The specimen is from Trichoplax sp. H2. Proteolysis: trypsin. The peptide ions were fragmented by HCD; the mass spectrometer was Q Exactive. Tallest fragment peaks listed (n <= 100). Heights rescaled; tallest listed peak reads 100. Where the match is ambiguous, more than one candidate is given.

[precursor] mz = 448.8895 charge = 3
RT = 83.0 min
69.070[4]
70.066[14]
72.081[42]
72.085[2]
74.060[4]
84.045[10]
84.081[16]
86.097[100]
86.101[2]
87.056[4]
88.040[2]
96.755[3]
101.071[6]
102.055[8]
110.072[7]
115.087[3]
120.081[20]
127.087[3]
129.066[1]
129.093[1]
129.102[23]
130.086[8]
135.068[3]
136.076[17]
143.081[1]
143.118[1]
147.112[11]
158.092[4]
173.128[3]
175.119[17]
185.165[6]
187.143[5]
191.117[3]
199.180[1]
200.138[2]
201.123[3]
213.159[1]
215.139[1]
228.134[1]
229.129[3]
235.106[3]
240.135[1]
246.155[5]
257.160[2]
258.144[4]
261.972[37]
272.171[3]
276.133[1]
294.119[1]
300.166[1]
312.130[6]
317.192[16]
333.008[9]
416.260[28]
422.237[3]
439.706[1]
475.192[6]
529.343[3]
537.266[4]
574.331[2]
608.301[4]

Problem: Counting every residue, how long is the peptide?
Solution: The peptide is 12 residues long.

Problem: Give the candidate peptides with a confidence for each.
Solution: SSHYPDEIVAAR [very strong]

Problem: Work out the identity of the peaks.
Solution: {"70.07": "immonium P", "72.08": "immonium V", "84.05": "immonium E-H2O", "86.10": "immonium L/I", "88.04": "immonium D", "102.06": "immonium E", "110.07": "immonium H", "115.09": "int. AA-CO", "136.08": "immonium Y", "143.08": "int. AA", "158.09": "y(1)-NH3", "175.12": "y(1)", "185.17": "int. IV-CO", "213.16": "int. IV", "229.13": "y(2)-NH3", "246.16": "y(2)", "294.12": "b(3)-H2O", "300.17": "y(3)-NH3", "312.13": "b(3)", "317.19": "y(3)", "416.26": "y(4)", "475.19": "b(4)", "529.34": "y(5)"}

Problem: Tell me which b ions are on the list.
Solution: b3 and b4.